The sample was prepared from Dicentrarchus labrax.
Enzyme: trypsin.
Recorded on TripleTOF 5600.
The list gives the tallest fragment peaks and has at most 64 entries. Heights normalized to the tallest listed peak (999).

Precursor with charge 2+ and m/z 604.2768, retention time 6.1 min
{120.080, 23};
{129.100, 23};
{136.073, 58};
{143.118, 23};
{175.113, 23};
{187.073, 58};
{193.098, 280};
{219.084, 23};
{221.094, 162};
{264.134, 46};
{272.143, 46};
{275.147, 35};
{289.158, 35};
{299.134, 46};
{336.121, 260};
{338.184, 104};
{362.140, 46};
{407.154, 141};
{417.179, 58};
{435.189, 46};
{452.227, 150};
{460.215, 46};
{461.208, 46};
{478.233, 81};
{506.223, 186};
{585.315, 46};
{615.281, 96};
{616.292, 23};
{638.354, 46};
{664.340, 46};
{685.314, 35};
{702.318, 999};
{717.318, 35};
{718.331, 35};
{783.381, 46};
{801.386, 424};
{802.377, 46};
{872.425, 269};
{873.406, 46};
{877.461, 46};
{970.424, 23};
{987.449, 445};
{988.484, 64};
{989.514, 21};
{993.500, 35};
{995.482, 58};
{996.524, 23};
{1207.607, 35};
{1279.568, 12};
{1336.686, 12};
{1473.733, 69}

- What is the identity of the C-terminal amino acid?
  R (arginine).

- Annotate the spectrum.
  y2 +NR = 289.158 | y3 +Y = 452.227 | y4 +Y = 615.281 | y5 +S = 702.318 | y6 +V = 801.386 | y7 +A = 872.425 | y8 +D = 987.449 | b2 +GY = 221.094 | b3 +D = 336.121 | b4 +A = 407.154 | b5 +V = 506.223 | y6-H2O = 783.381 | y8-NH3 = 970.424 | a2 = 193.098 | immonium Y = 136.073

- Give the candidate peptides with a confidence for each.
  GYDAVSYYNR (0.90)